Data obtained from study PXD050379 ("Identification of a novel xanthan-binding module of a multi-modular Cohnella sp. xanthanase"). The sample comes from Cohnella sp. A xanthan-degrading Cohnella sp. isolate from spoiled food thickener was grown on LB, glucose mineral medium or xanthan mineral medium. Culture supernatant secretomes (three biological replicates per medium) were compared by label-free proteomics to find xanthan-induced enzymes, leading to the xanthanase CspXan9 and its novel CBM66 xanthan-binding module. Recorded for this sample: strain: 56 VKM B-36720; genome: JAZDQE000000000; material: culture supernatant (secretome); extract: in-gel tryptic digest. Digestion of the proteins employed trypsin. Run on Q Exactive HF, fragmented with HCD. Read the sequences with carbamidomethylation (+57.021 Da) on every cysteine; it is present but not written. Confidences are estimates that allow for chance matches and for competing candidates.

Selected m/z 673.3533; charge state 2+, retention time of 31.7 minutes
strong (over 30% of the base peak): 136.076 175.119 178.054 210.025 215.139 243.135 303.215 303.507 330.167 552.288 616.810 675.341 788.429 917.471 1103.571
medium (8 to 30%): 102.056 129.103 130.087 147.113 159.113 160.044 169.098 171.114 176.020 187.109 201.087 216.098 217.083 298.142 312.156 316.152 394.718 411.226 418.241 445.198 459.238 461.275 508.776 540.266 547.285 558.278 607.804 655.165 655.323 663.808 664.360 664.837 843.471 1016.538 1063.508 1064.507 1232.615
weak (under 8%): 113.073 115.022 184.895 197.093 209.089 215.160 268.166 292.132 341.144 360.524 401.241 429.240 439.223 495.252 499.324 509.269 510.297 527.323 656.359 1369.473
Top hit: IESVEIQEDKR
Est. probability: 0.99
Molecular formula: C56H96N16O22
Calculated monoisotopic mass: 1344.6885 Da
Error: +2.6 ppm
Bonds covered: 10 of 10
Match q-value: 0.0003
Source protein: DNA-directed RNA polymerase subunit alpha (rpoA, A0ABT6TAV5)
Neutral mass: 1344.692 Da
Residues whose order the peaks leave open: none
Fragment annotation:
102.056,immonium E
159.113,internal SV-CO
169.098,internal SV-H2O
175.119,y1
187.109,internal SV
215.139,a2
217.083,internal ES
243.135,b2
298.142,internal ESV-H2O
303.215,y2
312.156,b3-H2O
316.152,internal ESV
330.167,b3
394.718,y6++
411.226,b4-H2O
418.241,y3
459.238,y7++
508.776,y8++
540.266,b5-H2O
547.285,y4
552.288,y9++
558.278,b5
607.804,y10-H2O++
616.810,y10++
664.837,precursor-NH3++
675.341,y5
788.429,y6
917.471,y7
1016.538,y8
1103.571,y9
1232.615,y10